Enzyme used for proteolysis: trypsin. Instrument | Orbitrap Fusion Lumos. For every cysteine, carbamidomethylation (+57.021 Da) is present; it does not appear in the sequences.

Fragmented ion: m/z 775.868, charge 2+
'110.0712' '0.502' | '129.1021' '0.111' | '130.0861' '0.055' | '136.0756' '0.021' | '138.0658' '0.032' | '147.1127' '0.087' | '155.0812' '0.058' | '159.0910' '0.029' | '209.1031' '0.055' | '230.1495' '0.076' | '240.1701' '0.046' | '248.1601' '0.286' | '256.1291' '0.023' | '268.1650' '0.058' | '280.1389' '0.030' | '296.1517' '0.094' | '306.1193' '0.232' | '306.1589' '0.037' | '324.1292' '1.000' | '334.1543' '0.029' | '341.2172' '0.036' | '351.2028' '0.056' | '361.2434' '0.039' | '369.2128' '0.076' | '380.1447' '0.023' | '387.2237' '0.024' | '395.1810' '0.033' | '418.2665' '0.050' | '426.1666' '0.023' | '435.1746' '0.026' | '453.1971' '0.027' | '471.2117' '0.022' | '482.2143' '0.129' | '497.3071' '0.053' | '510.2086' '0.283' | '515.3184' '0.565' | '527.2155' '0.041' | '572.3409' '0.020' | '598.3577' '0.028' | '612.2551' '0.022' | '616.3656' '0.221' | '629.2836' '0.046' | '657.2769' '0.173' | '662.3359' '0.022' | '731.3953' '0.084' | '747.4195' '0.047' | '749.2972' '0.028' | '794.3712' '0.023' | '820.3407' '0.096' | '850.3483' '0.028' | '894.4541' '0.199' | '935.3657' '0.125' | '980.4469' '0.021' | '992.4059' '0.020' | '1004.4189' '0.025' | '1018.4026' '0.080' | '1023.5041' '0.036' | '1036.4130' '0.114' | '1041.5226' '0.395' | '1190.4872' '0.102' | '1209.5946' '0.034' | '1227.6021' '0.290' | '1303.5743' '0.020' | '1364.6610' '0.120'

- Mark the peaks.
  324.1292 → b3
515.3184 → y5
110.0712 → imm(H)
1041.5226 → y9
1227.6021 → y10
248.1601 → y2
510.2086 → b4
306.1193 → b3-H2O
616.3656 → y6
894.4541 → y8
657.2769 → b5
482.2143 → a4
935.3657 → b7
1364.6610 → y11
1036.4130 → b8
129.1021 → y1-H2O
1190.4872 → b10
820.3407 → b6
147.1127 → y1
731.3953 → y7
1018.4026 → b8-H2O
369.2128 → int TPGI
230.1495 → y2-H2O
155.0812 → int PG
268.1650 → int PGI
209.1031 → int AH
130.0861 → y1-NH3
497.3071 → y5-H2O
418.2665 → y4
629.2836 → a5
527.2155 → int FYDT
361.2434 → y3
306.1589 → int WF-CO
1023.5041 → y9-H2O
1209.5946 → y10-H2O
395.1810 → int AHW
159.0910 → imm(W)
334.1543 → int WF
598.3577 → y6-H2O
426.1666 → int FYD
256.1291 → int TPG
380.1447 → int YDT
471.2117 → int HWF
136.0756 → imm(Y)
1303.5743 → b11

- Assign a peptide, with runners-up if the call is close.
  DAHWFYDTPGITK
Confidence: 0.99
Runners-up: none close